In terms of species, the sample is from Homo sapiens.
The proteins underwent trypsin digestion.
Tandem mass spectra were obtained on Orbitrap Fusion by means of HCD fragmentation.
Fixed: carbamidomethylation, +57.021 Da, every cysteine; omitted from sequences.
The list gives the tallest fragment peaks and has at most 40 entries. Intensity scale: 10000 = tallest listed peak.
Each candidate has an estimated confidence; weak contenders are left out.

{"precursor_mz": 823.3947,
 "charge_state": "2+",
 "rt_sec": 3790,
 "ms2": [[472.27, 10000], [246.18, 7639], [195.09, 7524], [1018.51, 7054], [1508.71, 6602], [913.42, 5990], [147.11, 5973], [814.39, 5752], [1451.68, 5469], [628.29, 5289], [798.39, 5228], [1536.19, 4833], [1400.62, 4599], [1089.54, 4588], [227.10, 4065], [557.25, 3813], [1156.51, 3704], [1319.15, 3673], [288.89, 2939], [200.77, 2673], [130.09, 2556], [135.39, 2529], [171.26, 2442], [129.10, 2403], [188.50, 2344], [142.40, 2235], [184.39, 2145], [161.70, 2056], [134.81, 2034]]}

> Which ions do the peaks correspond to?
147.11: y1; 246.18: y2; 472.27: y4; 1018.51: y10; 1089.54: y11; 1451.68: y15; 1508.71: y16; 195.09: b2; 557.25: b6; 628.29: b7; 798.39: b9; 913.42: b10; 1400.62: b15; 129.10: y1-H2O; 130.09: y1-NH3; 1156.51: b13-H2O; 814.39: precursor-H2O²⁺; 227.10: int. PE

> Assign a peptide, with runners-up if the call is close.
HGGTGFAGIDSSSPEVK
Match confidence: 99%